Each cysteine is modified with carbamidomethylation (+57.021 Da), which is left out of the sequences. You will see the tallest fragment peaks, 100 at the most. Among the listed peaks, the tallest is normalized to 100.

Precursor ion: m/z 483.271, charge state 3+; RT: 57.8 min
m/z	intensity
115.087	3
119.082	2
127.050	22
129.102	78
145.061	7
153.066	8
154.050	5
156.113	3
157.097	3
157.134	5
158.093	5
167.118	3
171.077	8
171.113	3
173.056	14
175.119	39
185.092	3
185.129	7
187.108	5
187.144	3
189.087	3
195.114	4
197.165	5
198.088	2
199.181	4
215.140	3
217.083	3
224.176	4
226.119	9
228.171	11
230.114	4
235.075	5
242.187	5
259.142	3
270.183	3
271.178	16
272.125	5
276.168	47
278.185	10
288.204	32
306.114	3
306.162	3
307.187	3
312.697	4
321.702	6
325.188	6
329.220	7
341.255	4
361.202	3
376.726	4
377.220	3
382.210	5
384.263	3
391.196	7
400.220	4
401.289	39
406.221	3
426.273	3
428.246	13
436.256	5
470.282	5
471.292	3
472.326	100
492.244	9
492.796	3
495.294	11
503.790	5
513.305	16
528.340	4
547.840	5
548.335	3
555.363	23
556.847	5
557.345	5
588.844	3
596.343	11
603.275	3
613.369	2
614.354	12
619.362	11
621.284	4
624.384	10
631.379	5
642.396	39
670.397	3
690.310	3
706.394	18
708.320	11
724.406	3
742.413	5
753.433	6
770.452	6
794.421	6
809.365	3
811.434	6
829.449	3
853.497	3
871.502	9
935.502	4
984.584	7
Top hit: GDVKLTQSM[Oxidation]AIIR
Match confidence: very strong
Could also be: none
Intensity explained: 56% | Bond coverage: 11 of 12 | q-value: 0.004 | Observed mass: 1446.791 Da | Termini: one end was not made by the enzyme
Marked peaks:
145.06 → a2
157.13 → int(AI-CO)
158.09 → y1-NH3
173.06 → b2
175.12 → y1
185.13 → int(AI)
187.14 → int(LT-CO)
215.14 → int(LT)
228.17 → int(VK)
230.11 → int(TQ)
235.08 → int(SM[Oxidation])
242.19 → int(KL)
271.18 → y2-NH3
272.13 → b3
288.20 → y2
306.11 → int(SM[Oxidation]A)
341.26 → int(VKL)
382.21 → b4-H2O
384.26 → y3-NH3
400.22 → b4
401.29 → y3
406.22 → b8-H2O++
471.29 → int(KLTQ)
472.33 → y4
495.29 → b5-H2O
513.31 → b5
555.36 → y5-CH4SO
556.85 → y10-CH4SO++
557.35 → y10-CH4SO++ 13C
588.84 → y10++
596.34 → b6-H2O
614.35 → b6
619.36 → y5
642.40 → y6-CH4SO
706.39 → y6
724.41 → b7-H2O
742.41 → b7
770.45 → y7-CH4SO
811.43 → b8-H2O
829.45 → b8
871.50 → y8-CH4SO
935.50 → y8
984.58 → y9-CH4SO

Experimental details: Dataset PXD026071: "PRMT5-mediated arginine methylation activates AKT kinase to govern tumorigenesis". Organism: Homo sapiens. The sample: strain: HEK293T; material: cells; genotype: HA-AKT1 overexpression; time: 48 h post transfection; extract: HA immunoprecipitation, AKT1 gel band. The sample was digested using trypsin. Instrument used: Orbitrap Fusion Lumos. Fragmentation used: HCD.